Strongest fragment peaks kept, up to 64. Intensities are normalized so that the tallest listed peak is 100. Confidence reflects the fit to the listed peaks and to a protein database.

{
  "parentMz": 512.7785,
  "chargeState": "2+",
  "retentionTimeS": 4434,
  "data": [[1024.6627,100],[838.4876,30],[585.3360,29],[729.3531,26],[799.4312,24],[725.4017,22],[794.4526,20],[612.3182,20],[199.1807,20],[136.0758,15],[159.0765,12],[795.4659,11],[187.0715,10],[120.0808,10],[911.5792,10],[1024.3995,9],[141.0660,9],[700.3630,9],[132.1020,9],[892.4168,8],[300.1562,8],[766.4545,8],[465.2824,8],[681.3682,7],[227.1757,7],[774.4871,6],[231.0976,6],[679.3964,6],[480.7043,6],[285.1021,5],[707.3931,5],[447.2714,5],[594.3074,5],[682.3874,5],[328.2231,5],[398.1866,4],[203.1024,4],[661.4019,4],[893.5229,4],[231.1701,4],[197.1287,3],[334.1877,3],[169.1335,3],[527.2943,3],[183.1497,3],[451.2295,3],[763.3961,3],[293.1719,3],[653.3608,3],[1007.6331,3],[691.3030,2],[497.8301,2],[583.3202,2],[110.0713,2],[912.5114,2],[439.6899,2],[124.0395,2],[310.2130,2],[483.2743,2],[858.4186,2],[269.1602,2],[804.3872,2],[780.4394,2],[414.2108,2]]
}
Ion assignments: 838.4876: y7, 725.4017: y6, 612.3182: y5, 159.0765: a2, 187.0715: b2, 132.1020: y1, 300.1562: b3, 465.2824: y4, 774.4871: y7-CH4SO, 447.2714: y4-H2O, 328.2231: y3, 398.1866: LM[Oxidation]H internal, 661.4019: y6-CH4SO, 231.1701: y2, 334.1877: HPV internal, 110.0713: H immonium, 310.2130: y3-H2O
Candidate sequences:
1. GELLM[Oxidation]HPVL [almost certain, 99%]
Modifications: oxidation on M5
Formula: C46H77N11O13S
Bond coverage: 7 of 8
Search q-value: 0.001
From protein: 26S proteasome non-ATPase regulatory subunit 13 (PSMD13, Q9UNM6)
Position in protein: 214-222
Protein's organism: Homo sapiens
Residues whose order the peaks leave open: G1-E2

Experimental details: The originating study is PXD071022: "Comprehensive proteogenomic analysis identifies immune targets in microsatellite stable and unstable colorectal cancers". The sample material stems from Homo sapiens. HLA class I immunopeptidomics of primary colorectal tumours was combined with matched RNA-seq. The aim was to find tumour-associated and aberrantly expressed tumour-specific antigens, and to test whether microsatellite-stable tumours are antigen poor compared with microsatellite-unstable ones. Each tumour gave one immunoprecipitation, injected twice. Sample details: material: primary tumor tissue (colon); clinical group: colorectal adenocarcinoma; extract: HLA class I peptides (W6/32 immunoprecipitation). No protease was used to prepare these peptides. Tandem mass spectra were obtained on Orbitrap Ascend.